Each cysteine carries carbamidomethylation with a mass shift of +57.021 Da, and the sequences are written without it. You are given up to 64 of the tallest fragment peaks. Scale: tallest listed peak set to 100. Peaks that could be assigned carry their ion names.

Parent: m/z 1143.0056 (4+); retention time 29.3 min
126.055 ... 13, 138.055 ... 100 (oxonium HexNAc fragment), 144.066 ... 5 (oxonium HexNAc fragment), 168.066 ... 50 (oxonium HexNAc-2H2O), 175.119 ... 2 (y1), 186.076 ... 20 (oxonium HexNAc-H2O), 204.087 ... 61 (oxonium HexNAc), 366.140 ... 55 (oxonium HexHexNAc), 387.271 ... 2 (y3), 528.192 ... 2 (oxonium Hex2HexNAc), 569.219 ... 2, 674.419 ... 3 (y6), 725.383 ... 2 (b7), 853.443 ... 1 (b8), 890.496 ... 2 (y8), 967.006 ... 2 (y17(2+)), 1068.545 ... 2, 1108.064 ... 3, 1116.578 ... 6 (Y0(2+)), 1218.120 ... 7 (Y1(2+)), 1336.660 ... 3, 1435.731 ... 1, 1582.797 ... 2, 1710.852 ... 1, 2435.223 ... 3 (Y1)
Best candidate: LDAPTNLQFVNETDSTVLVR carrying about 2337 Da of N-glycan of unsettled composition (90%)
Precursor neutral mass: 4567.993 Da

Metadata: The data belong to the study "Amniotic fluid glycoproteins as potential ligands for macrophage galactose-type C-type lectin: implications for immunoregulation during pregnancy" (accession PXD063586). The sample analysed here came from Homo sapiens. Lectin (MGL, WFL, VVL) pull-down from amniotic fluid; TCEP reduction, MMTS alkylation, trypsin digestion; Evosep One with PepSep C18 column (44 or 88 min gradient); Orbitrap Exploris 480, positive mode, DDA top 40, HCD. Conditions of this sample: material: amniotic fluid. Proteins were digested with trypsin. The experiment used Orbitrap Exploris 480 as its mass spectrometer.